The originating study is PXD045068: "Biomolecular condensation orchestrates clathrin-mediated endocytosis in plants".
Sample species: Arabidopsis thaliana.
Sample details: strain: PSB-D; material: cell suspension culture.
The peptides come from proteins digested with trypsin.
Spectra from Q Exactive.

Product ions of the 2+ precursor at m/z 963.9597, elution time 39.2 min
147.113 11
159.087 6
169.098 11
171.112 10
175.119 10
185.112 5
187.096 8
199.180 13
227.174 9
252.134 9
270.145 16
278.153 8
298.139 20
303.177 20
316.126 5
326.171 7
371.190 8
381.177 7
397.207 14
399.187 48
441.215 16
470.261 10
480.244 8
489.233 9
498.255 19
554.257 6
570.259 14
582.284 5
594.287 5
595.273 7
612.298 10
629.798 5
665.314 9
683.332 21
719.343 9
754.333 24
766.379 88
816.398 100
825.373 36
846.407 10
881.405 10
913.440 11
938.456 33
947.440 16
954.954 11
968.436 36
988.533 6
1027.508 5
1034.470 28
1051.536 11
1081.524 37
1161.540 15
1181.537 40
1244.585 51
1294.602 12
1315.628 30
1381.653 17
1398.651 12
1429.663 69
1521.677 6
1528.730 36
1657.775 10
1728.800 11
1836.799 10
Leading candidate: TPAEVNAYLSDPVEYMK
Match confidence: confident, 99%
Chemical formula: C86H131N19O29S
Matched intensity: 60%
Order not fixed by the main ion series: P12-V13
Annotation: y6 at 766.379 | y12 at 1429.663 | y10 at 1244.585 | b4 at 399.187 | y9 at 1081.524 | y13 at 1528.730 | y8 at 968.436 | y11 at 1315.628 | b7 at 683.332 | int PAE at 298.139 | b5 at 498.255 | b3 at 270.145 | y3 at 441.215 | b11 at 1161.540 | y4 at 570.259 | int PAEV at 397.207 | y16^2 at 913.440 | y1 at 147.113 | int PA at 169.098 | precursor-18^2 at 954.954 | y15 at 1728.800 | y7 at 881.405 | a5 at 470.261 | a2 at 171.112 | y14 at 1657.775 | b6 at 612.298 | b3-18 at 252.134 | int PVEY at 489.233 | y2 at 278.153 | b5-18 at 480.244 | a4 at 371.190 | int PVE at 326.171 | b6-17 at 595.273 | b4-18 at 381.177 | b6-18 at 594.287 | int PAEVNA at 582.284